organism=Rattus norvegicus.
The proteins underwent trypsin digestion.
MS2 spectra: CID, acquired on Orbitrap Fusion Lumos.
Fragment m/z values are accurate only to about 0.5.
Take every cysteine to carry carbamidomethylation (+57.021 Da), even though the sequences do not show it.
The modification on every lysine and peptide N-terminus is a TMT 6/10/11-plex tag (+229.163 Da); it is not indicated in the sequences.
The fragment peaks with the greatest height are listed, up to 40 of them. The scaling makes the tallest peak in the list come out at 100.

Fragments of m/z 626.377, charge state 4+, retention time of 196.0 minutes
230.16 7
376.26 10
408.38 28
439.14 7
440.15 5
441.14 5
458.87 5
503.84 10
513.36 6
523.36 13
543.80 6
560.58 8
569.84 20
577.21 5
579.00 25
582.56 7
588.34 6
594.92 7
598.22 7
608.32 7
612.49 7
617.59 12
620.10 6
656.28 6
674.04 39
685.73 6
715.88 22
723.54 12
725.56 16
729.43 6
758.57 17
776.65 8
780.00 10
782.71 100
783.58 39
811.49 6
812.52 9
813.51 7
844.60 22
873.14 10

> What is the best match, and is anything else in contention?
VTKEEWDVIEGLIRK, probability 0.99

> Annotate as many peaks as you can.
674.04	b7++
408.38	y5++
579.00	y8++
844.60	b10++
569.84	y8-H2O++
758.57	y4
725.56	y14+++
523.36	b5++
723.54	b8++
873.14	b11++
376.26	y1
780.00	b9++
729.43	y10++
458.87	b4++

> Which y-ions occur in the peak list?
y1, y4, y5, y8, y10 and y14.

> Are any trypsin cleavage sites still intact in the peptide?
Number missed: 2, directly after K3 and R14.

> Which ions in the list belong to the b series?
b4, b5, b7, b8, b9, b10 and b11.